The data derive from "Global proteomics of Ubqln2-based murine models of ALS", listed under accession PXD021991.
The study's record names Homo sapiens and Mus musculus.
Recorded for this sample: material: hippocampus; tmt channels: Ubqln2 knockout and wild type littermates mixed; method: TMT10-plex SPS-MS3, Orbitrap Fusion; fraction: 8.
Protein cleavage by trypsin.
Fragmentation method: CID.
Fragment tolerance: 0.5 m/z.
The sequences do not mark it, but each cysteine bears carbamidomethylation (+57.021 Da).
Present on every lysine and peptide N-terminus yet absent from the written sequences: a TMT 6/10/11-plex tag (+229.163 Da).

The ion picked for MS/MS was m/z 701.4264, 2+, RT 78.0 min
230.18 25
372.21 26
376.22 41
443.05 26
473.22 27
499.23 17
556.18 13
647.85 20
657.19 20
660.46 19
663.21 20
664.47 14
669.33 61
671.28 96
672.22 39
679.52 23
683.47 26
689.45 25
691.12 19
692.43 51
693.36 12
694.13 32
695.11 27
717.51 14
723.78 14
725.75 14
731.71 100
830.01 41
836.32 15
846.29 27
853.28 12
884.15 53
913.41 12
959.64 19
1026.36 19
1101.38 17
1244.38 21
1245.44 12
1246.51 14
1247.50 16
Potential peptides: {"AAALDAGNIK": "confident"}
Modifications: only the fixed ones
Calculated monoisotopic mass: 1400.8393 Da
Precursor mass error: -0.8 ppm
Explained intensity: 46%
Backbone bonds with an ion: 8 of 9
Precursor neutral mass: 1400.838 Da
Stretches of unproven order: G7-N8
Peaks accounted for: b2 (372.21), y1 (376.22), b3 (443.05), b4 (556.18), y4 (660.46), b5 (671.28), b5+i (672.22), prec-18(2+) (692.43), y5 (731.71), y6 (846.29), b8 (913.41), y7 (959.64), b9 (1026.36), y9 (1101.38)